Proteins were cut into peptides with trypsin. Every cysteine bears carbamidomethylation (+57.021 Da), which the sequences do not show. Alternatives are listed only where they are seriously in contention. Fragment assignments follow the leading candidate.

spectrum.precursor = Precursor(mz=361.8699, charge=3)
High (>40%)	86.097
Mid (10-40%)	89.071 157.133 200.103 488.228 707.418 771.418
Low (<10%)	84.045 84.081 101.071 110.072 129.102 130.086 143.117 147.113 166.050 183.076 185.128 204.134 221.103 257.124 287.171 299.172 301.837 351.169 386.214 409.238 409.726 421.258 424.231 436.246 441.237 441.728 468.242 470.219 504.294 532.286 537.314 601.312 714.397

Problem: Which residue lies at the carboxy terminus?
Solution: K = lysine.

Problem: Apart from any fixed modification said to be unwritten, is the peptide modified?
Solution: Yes, it bears oxidation on M8.

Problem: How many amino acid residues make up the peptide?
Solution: Residues: 10.

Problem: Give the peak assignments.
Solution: Imm-Q-NH3 84.045; Imm-K-NH3 84.081; Imm-L/I 86.097; Imm-Q 101.071; Imm-H 110.072; y1-H2O 129.102; y1-NH3 130.086; y1 147.113; a2 157.133; b2 185.128; int. AQ 200.103; y2 204.134; int. AQG 257.124; y3-CH4SO 287.171; int. QGL 299.172; y3 351.169; y7++ 386.214; int. GLLH 421.258; y4-CH4SO 424.231; y8-NH3++ 441.728; y4-H2O 470.219; y4 488.228; y5-CH4SO 537.314; y5 601.312; y7-CH4SO 707.418; y6 714.397; y7 771.418

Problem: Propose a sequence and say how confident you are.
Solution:
1) IAQGLLHM[+15.9949]GK 0.99

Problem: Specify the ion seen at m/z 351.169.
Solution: m/z 351.169: y3, the last 3 residues (MGK), charge 1+.